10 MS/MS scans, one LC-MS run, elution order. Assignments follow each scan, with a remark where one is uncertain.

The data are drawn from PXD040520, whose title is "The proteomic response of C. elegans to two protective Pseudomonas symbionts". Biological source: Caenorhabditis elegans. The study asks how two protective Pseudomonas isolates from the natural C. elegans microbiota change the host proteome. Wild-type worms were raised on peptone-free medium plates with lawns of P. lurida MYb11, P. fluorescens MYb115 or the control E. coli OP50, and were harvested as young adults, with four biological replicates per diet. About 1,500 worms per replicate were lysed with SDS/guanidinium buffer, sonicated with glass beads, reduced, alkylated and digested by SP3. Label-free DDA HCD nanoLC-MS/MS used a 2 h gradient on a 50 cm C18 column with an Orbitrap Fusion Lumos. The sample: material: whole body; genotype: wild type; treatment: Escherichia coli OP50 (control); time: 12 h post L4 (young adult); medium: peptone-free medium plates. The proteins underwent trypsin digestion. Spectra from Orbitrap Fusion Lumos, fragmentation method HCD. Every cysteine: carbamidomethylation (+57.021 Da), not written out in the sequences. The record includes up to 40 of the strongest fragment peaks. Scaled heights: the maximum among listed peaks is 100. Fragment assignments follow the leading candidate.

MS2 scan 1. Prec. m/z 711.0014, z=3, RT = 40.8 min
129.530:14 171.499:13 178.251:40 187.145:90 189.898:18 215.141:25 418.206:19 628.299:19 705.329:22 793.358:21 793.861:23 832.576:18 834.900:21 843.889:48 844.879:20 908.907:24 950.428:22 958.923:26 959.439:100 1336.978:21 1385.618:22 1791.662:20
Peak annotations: {"y4": 418.206, "y13": 1385.618, "y15++": 793.358, "y16++": 843.889, "y18++": 958.923, "b2": 215.141, "b18++": 950.428, "a2": 187.145, "p-NH3+++": 705.329, "y15++ isotope": 793.861}
ID: TLTETSLSHNAEEGKDEGGR
Probability: 0.90
Modified residues: none
Calculated mass: 2129.9825 Da
Error: -0.1 ppm
Share of listed intensity explained: 49%
Bonds covered: 6 of 19
Source protein: Importin subunit alpha-2 (ima-2, P91276)

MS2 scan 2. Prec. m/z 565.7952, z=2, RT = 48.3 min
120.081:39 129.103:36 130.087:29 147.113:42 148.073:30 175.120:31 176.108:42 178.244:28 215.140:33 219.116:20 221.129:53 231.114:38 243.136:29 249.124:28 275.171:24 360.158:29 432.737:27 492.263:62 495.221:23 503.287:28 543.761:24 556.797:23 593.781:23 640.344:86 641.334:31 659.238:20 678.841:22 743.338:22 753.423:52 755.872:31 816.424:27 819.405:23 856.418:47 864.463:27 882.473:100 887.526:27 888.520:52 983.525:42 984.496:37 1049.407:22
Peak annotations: {"y1": 147.113, "y2": 275.171, "y4": 503.287, "y5": 640.344, "y6": 753.423, "y7": 882.473, "y8": 983.525, "y8++": 492.263, "b2": 249.124, "b6": 743.338, "b7": 856.418, "b8": 984.496, "y1-H2O": 129.103, "y1-NH3": 130.087, "y4-H2O++": 243.136, "y7-H2O": 864.463, "y7-H2O++": 432.737, "b2-H2O": 231.114, "b3-H2O": 360.158, "a2": 221.129, "p-H2O++": 556.797, "internal ELHD": 495.221, "immonium F": 120.081}
ID: FTELHDIQK
Probability: 0.99
Modified residues: none
Calculated mass: 1129.5768 Da
Error: -0.8 ppm
Share of listed intensity explained: 66%
Bonds covered: 8 of 8
Source protein: Clustered mitochondria protein homolog (clu-1, P34466)

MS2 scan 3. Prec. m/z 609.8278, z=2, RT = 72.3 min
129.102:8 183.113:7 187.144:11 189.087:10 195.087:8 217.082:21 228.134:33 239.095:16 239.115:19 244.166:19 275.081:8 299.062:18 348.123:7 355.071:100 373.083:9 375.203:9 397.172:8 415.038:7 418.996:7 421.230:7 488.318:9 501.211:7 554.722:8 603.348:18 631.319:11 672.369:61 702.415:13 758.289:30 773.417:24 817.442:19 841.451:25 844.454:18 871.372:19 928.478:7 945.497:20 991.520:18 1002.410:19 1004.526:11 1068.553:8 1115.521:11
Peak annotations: {"y7": 672.369, "y8": 773.417, "y9": 844.454, "y10": 991.520, "b2": 228.134, "b3": 375.203, "y1-H2O": 129.102}
ID: INFATPGSQVGK
Probability: 0.90
Modified residues: none
Calculated mass: 1217.6404 Da
Error: +0.5 ppm
Share of listed intensity explained: 25%
Bonds covered: 4 of 11
Source protein: FACT complex subunit spt-16 (spt-16, Q9N5R9)

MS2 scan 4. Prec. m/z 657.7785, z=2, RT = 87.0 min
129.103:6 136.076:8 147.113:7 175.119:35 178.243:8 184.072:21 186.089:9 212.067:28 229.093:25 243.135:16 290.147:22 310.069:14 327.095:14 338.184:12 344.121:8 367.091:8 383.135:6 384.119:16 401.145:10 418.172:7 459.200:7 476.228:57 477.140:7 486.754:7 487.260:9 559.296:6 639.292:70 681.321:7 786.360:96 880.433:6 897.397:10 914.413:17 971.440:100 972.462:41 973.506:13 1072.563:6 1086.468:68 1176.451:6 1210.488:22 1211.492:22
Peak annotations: {"y1": 175.119, "y2": 290.147, "y3": 476.228, "y4": 639.292, "y5": 786.360, "y6": 914.413, "y7": 971.440, "y8": 1086.468, "b2": 229.093, "b3": 344.121, "b4": 401.145, "y3-NH3": 459.200, "y6-NH3": 897.397, "b2-NH3": 212.067, "b3-NH3": 327.095, "b4-H2O": 383.135, "b4-NH3": 384.119, "internal GQ": 186.089, "immonium Y": 136.076}
ID: NNDGQFYWDR
Probability: 0.99
Modified residues: none
Calculated mass: 1313.5425 Da
Error: -0.1 ppm
Share of listed intensity explained: 71%
Bonds covered: 8 of 9
Source protein: Protein irg-7 (irg-7, A0A131MBU3)

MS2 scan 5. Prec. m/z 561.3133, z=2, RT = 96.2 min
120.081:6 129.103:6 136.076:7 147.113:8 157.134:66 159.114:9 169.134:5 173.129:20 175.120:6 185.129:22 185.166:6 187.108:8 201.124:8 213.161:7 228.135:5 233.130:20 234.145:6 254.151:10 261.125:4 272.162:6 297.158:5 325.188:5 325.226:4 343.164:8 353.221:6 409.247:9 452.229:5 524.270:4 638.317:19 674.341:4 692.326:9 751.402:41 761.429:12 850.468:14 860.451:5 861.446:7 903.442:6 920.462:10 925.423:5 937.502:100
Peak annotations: {"y1": 147.113, "y3": 409.247, "y4": 524.270, "y5": 638.317, "y6": 751.402, "y7": 850.468, "y8": 937.502, "b2": 185.129, "b3": 272.162, "y1-H2O": 129.103, "b3-H2O": 254.151, "b4-H2O": 353.221, "a2": 157.134, "internal SV-CO": 159.114, "internal IS-CO": 173.129, "internal VL-CO": 185.166, "internal SV": 187.108, "internal IS": 201.124, "internal VL": 213.161, "internal LN": 228.135, "internal LND": 343.164, "immonium Y": 136.076}
ID: AISVLNDYVK
Probability: 0.99
Modified residues: none
Calculated mass: 1120.6128 Da
Error: -0.7 ppm
Share of listed intensity explained: 76%
Bonds covered: 7 of 9
Source protein: DUF19 domain-containing protein (CELE_F54F7.3, Q20790)

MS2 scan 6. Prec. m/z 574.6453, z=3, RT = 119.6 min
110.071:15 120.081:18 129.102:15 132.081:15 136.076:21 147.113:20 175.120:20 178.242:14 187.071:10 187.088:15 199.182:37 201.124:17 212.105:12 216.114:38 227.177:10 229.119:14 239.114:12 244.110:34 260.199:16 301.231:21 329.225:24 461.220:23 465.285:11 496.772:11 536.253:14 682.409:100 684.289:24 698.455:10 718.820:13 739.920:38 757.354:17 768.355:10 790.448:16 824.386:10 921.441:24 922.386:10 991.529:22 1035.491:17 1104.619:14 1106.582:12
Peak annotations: {"y1": 147.113, "y2": 260.199, "y6": 698.455, "y12++": 682.409, "y13++": 739.920, "b2": 244.110, "y1-H2O": 129.102, "a2": 216.114}
ID: GWDPSLPRDPVEILK
Probability: 0.90
Modified residues: none
Calculated mass: 1720.9148 Da
Error: -0.4 ppm
Share of listed intensity explained: 34%
Bonds covered: 5 of 14
Source protein: DNA damage-binding protein 1 (ddb-1, Q21554)

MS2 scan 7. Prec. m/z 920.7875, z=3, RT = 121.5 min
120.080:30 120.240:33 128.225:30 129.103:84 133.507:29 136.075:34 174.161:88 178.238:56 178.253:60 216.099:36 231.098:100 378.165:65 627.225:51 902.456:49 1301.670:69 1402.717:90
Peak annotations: {"y12": 1301.670, "y13": 1402.717, "b2": 231.098, "b3": 378.165, "internal TN": 216.099, "immonium F": 120.080, "immonium Y": 136.075}
ID: TEFYLGNFDSALTASTNEQVKPATR
Probability: 0.60

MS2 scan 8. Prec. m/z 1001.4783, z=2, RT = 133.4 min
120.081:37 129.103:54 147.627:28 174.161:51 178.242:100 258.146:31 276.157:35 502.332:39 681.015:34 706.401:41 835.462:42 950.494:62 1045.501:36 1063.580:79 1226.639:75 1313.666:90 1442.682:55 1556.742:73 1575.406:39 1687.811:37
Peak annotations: {"y2": 276.157, "y4": 502.332, "y6": 706.401, "y7": 835.462, "y8": 950.494, "y9": 1063.580, "y10": 1226.639, "y11": 1313.666, "y12": 1442.682, "y13": 1556.742, "y14": 1687.811, "y1-H2O": 129.103, "y2-H2O": 258.146, "immonium F": 120.081}
ID: LGGSMNESYLDEGFLLEK
Probability: 0.99
Modified residues: none
Calculated mass: 2000.9401 Da
Error: +1.0 ppm
Share of listed intensity explained: 72%
Bonds covered: 11 of 17
Source protein: T-complex protein 1 subunit beta (cct-2, P47207)

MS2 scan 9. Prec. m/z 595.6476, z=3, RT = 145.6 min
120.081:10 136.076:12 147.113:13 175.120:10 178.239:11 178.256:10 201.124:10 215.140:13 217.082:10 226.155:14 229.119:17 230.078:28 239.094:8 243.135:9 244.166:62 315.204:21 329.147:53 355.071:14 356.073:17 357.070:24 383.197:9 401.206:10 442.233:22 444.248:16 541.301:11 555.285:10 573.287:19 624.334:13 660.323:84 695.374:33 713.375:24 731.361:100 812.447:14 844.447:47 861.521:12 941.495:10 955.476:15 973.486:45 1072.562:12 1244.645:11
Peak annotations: {"y1": 147.113, "y2": 244.166, "y3": 315.204, "y4": 444.248, "y5": 573.287, "y6": 660.323, "y7": 731.361, "y8": 844.447, "y9": 973.486, "y10": 1072.562, "y12": 1244.645, "b2": 230.078, "b3": 329.147, "b4": 442.233, "b5": 541.301, "b8": 812.447, "b9": 941.495, "y2-H2O": 226.155, "y5-H2O": 555.285, "y9-H2O": 955.476, "b6-H2O": 624.334, "b7-H2O": 695.374, "internal VT": 201.124, "internal EL-CO": 215.140, "internal SE": 217.082, "internal VE": 229.119, "internal EL": 243.135, "internal TAVE": 401.206}
ID: NDVLVTAVELASEEAPK
Probability: 0.99
Modified residues: none
Calculated mass: 1783.9204 Da
Error: +0.3 ppm
Share of listed intensity explained: 82%
Bonds covered: 14 of 16
Source protein: DeHydrogenases, Short chain (CELE_Y47G6A.22, Q8MXS8)

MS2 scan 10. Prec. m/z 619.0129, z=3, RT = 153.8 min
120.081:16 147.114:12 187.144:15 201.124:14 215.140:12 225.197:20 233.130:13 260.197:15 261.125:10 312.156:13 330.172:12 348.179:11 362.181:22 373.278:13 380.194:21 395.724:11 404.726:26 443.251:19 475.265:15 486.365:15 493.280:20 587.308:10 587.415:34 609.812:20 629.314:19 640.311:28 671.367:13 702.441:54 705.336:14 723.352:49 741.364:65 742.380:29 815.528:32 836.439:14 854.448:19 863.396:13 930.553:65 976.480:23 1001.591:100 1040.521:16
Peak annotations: {"y1": 147.114, "y2": 260.197, "y3": 373.278, "y3++": 187.144, "y4": 486.365, "y5": 587.415, "y6": 702.441, "y7": 815.528, "y8": 930.553, "y9": 1001.591, "b3": 380.194, "b4": 493.280, "b5": 640.311, "b6": 741.364, "b7": 854.448, "b9": 1040.521, "b3-H2O": 362.181, "b4-H2O": 475.265, "b6-H2O": 723.352, "b7-H2O": 836.439, "internal TL": 215.140, "internal LM[Oxidation]": 261.125, "internal LDTL": 443.251}
ID: EHLLM[Oxidation]TLADLDTLLIK
Probability: 0.99
Modified residues: oxidation on M5
Calculated mass: 1854.0172 Da
Error: -0.2 ppm
Share of listed intensity explained: 71%
Bonds covered: 13 of 15
Source protein: Basement membrane proteoglycan (unc-52, Q06561)